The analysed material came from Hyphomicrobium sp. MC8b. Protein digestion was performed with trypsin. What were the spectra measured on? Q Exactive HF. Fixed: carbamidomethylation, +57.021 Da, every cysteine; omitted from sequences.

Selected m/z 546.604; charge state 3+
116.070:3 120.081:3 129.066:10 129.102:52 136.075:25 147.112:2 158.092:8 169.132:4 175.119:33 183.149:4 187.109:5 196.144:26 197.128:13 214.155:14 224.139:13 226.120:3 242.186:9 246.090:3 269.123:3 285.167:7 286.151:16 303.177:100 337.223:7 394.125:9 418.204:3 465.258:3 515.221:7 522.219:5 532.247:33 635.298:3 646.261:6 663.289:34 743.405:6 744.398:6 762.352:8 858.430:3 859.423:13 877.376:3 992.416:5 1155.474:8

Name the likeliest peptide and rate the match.
QILKYDDVMNDQR
ID confidence: 99%

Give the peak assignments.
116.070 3 n/a
120.081 3 n/a
129.066 10 n/a
129.102 52 n/a
136.075 25 Imm-Y
147.112 2 n/a
158.092 8 y(1)-NH3
169.132 4 n/a
175.119 33 y(1)
183.149 4 n/a
187.109 5 n/a
196.144 26 n/a
197.128 13 n/a
214.155 14 a(2)
224.139 13 b(2)-H2O
226.120 3 n/a
242.186 9 internal-LK
246.090 3 internal-MN
269.123 3 n/a
285.167 7 y(2)-H2O
286.151 16 y(2)-NH3
303.177 100 y(2)
337.223 7 b(3)-H2O
394.125 9 internal-YDD
418.204 3 y(3)
465.258 3 n/a
515.221 7 y(4)-NH3
522.219 5 internal-KYDD
532.247 33 y(4)
635.298 3 n/a
646.261 6 y(5)-NH3
663.289 34 y(5)
743.405 6 b(6)-H2O
744.398 6 b(6)-NH3
762.352 8 y(6)
858.430 3 b(7)-H2O
859.423 13 b(7)-NH3
877.376 3 y(7)
992.416 5 y(8)
1155.474 8 y(9)

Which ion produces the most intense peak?
At m/z 303.177 the ion is y(2), which denotes the last 2 residues (QR), charge 1+.

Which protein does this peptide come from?
Protein translocase subunit SecA (secA, A0A1I7NS47, Hyphomicrobium facile), residues 692 to 704; the same sequence is also encoded elsewhere (other genes: 1).

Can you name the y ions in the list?
y1, y2, y3, y4, y5, y6, y7, y8 and y9.